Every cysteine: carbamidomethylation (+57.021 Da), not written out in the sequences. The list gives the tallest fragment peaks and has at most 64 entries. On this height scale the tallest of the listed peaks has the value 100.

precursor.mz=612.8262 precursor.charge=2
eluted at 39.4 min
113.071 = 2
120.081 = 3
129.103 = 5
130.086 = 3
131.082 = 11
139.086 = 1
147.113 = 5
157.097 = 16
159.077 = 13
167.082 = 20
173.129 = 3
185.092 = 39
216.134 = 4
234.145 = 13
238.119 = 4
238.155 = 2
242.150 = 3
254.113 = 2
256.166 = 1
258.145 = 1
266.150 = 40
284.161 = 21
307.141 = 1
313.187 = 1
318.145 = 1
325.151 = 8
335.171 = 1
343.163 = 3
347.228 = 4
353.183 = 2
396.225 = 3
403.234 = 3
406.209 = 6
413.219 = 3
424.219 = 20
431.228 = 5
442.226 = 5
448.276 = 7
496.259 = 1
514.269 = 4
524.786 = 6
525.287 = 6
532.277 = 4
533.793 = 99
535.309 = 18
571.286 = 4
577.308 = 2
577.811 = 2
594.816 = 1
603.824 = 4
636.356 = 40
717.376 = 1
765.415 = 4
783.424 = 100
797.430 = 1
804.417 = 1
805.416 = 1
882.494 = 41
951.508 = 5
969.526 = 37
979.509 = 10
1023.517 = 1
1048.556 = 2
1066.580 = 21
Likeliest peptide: ASPSVFTSTLSK [confident]
Theoretical neutral mass: 1223.6398 Da
Precursor mass error: -1.6 ppm
Share of listed intensity explained: 90%
Bonds covered: 11 of 11
Species: Homo sapiens
Precursor neutral mass: 1223.638 Da
Residues the ladder does not order: none
Assignments:
| m/z | ion |
|---|---|
| 147.113 | y1 |
| 234.145 | y2 |
| 347.228 | y3 |
| 448.276 | y4 |
| 535.309 | y5 |
| 636.356 | y6 |
| 783.424 | y7 |
| 882.494 | y8 |
| 969.526 | y9 |
| 1066.580 | y10 |
| 533.793 | y10(2+) |
| 577.308 | y11(2+) |
| 159.077 | b2 |
| 343.163 | b4 |
| 442.226 | b5 |
| 129.103 | y1-H2O |
| 130.086 | y1-NH3 |
| 216.134 | y2-H2O |
| 765.415 | y7-H2O |
| 951.508 | y9-H2O |
| 524.786 | y10-H2O(2+) |
| 238.119 | b3-H2O |
| 325.151 | b4-H2O |
| 424.219 | b5-H2O |
| 571.286 | b6-H2O |
| 131.082 | a2 |
| 603.824 | parent-H2O(2+) |
| 157.097 | internal-SP-CO |
| 167.082 | internal-SP-H2O |
| 185.092 | internal-SP |
| 266.150 | internal-PSV-H2O |
| 284.161 | internal-PSV |
| 431.228 | internal-PSVF |
| 532.277 | internal-PSVFT |
| 120.081 | imm F |
| 525.287 | y10-H2O(2+) isotope |

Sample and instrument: This sample is of Homo sapiens origin. MS2 fragmentation method: HCD.